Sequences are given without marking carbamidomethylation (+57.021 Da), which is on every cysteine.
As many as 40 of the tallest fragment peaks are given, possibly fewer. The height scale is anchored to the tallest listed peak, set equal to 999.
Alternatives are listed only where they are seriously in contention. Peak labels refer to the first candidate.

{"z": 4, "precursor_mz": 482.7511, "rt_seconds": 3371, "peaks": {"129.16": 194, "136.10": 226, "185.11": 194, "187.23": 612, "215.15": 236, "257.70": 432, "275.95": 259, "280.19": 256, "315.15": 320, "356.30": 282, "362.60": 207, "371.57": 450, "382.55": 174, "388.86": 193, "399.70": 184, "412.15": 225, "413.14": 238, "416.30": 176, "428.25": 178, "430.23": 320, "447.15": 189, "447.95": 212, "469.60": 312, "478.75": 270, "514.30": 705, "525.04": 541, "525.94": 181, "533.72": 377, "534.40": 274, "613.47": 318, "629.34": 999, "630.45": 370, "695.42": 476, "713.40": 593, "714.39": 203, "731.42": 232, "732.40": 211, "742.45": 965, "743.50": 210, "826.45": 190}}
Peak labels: {"413.14": "y3", "514.30": "y4", "257.70": "y4^2+", "629.34": "y5", "315.15": "y5^2+", "742.45": "y6", "430.23": "b3", "731.42": "b6", "412.15": "b3-H2O", "713.40": "b6-H2O", "826.45": "b7-H2O", "136.10": "imm(Y)", "630.45": "y5 M+1", "714.39": "b6-H2O M+1", "743.50": "y6 M+1"}
Match: EYHLSTIQTILN[+0.9840]THTR - almost certain, 99%
Modified residues: deamidation on N12 | Formula: C84H134N24O28 | Calculated monoisotopic mass: 1926.9799 Da | Explained intensity: 47% | Cleavages seen: 6 of 15 | Residues whose order the peaks leave open: E1-H3, L4-T6, I7-I10, H14-R16

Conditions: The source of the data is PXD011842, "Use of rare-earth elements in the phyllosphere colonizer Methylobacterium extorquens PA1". Sample organism: Methylorubrum extorquens PA1. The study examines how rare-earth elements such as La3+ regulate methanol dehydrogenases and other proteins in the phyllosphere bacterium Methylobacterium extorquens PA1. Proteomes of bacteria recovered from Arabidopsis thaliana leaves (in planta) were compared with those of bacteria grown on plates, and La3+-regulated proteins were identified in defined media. Sample conditions: strain: PA1; material: bacterial cells. Digestion: trypsin. Fragment spectra were generated by HCD and measured on Orbitrap Fusion. Fragment m/z values are accurate only to about 0.5.